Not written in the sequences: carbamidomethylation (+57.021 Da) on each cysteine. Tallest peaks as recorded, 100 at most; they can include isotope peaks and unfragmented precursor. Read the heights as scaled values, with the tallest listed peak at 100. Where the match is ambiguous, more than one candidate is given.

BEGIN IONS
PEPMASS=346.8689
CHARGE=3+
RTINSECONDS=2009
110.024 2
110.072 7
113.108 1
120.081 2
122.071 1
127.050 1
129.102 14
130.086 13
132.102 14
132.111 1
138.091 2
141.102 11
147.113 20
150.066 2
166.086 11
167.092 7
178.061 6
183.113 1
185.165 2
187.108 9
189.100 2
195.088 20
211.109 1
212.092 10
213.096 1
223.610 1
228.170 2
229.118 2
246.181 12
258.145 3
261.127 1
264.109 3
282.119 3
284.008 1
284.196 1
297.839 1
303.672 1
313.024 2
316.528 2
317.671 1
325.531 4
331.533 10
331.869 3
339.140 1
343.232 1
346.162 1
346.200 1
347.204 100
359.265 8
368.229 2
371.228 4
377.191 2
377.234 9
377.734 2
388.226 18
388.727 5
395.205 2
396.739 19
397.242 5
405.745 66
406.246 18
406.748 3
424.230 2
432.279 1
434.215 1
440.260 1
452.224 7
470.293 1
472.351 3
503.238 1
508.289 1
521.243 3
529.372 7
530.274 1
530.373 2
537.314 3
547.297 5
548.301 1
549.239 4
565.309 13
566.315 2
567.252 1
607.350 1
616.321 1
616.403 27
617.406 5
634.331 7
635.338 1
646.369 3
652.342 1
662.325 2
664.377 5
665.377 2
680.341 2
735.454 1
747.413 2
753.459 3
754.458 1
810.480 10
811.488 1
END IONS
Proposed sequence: LN(deam)GHSGLIVK (confident, 99%)
PTMs: deamidation on N2
Share of listed intensity explained: 53%
Backbone bonds with an ion: 8 of 9
From protein: FERM domain-containing protein 6 (FRMD6, Q96NE9)
Measured neutral mass: 1037.585 Da
Fragment assignments: 147.113 (y1+) | 246.181 (y2+) | 359.265 (y3+) | 472.351 (y4+) | 529.372 (y5+) | 616.403 (y6+) | 753.459 (y7+) | 377.234 (y7++) | 810.480 (y8+) | 405.745 (y8++) | 229.118 (b2+) | 567.252 (b6+) | 680.341 (b7+) | 129.102 (y1-H2O+) | 130.086 (y1-NH3+) | 228.170 (y2-H2O+) | 735.454 (y7-H2O+) | 368.229 (y7-H2O++) | 396.739 (y8-H2O++) | 211.109 (b2-H2O+) | 212.092 (b2-NH3+) | 549.239 (b6-H2O+) | 662.325 (b7-H2O+) | 258.145 (a3+) | 652.342 (a7+) | 167.092 (int. GH-CO) | 195.088 (int. GH) | 264.109 (int. GHS-H2O) | 282.119 (int. GHS) | 284.196 (int. GLI) | 339.140 (int. GHSG) | 371.228 (int. SGLI) | 395.205 (int. HSGL) | 110.072 (imm(H)) | 213.096 (b2-NH3+ isotope) | 377.734 (y7++ isotope) | 397.242 (y8-H2O++ isotope) | 406.246 (y8++ isotope) | 406.748 (y8++ 2nd isotope) | 530.373 (y5+ isotope) | 617.406 (y6+ isotope) | 754.458 (y7+ isotope) | 811.488 (y8+ isotope)

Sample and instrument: The origin of the sample is Homo sapiens. Proteins were proteolysed with trypsin. Fragmentation was done with HCD.